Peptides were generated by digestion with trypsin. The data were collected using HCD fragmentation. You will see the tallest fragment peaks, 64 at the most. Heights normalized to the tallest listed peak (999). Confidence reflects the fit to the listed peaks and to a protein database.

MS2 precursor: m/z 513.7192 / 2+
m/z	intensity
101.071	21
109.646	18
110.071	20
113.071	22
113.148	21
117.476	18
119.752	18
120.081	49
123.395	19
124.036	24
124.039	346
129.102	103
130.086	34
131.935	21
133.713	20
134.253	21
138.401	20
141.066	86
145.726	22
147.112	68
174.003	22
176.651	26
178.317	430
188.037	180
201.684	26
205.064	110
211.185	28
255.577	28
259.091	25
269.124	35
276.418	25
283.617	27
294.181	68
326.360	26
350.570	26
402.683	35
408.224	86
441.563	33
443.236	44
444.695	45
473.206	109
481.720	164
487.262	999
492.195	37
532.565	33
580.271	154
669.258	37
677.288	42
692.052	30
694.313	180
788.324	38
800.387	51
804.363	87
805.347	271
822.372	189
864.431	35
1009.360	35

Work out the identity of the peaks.
  805.347 y7-NH3
  822.372 y7
  694.313 y6
  481.720 precursor-CH4SO(2+)
  580.271 y5
  205.064 b2
  129.102 y1-H2O
  804.363 y7-H2O
  408.224 y3
  141.066 b2-CH4SO
  294.181 y2
  147.112 y1
  120.081 imm F
  677.288 y6-NH3
  669.258 b7-CH4SO
  402.683 y7-H2O(2+)
  269.124 b3-CH4SO
  130.086 y1-NH3
  101.071 imm Q

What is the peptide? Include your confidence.
GM[+15.9949]QNGDNFK
Estimated confidence: 99%

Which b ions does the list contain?
b2.

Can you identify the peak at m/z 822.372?
At m/z 822.372 the ion is y7, which denotes the last 7 residues (QNGDNFK), charge 1+.

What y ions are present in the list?
y1, y2, y3, y5, y6 and y7.